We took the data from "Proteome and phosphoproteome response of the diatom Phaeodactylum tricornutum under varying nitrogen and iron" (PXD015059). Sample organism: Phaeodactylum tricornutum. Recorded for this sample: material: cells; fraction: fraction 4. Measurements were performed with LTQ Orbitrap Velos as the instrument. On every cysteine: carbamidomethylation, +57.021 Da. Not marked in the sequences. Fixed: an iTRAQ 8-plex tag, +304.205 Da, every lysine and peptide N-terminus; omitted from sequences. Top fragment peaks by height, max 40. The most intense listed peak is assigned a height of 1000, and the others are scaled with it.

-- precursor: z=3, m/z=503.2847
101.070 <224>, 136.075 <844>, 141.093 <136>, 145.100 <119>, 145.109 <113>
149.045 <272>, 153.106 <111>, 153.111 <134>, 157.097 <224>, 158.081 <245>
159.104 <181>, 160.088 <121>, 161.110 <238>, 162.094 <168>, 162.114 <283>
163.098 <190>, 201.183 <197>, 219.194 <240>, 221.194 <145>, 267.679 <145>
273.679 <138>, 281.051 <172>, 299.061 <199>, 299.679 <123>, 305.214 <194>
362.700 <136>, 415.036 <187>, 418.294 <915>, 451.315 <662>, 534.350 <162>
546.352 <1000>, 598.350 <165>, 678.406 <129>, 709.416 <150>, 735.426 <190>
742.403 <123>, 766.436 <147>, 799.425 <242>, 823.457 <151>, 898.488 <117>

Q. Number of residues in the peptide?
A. Residue count: 8.

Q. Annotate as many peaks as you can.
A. 451.315 [y1 +K] | 598.350 [y2 +M(+15.99)] | 299.679 [y2 2+] | 742.403 [y4 +GS] | 799.425 [y5 +G] | 418.294 [b1 +I] | 546.352 [b2 +Q] | 709.416 [b3 +Y] | 766.436 [b4 +G] | 823.457 [b5 +G] | 534.350 [y2-CH4SO] | 267.679 [y2-CH4SO 2+] | 678.406 [y4-CH4SO] | 362.700 [y4-H2O 2+] | 735.426 [y5-CH4SO] | 898.488 [y6-CH4SO] | 101.070 [Imm-Q] | 136.075 [Imm-Y] | 305.214 [whole tag]

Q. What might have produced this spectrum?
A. IQYGGSM(+15.99)K
ID confidence: high

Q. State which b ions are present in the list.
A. b1, b2, b3, b4 and b5.

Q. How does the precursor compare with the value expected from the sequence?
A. Referenced to the computed m/z of 503.2848, the error is -0.2 ppm.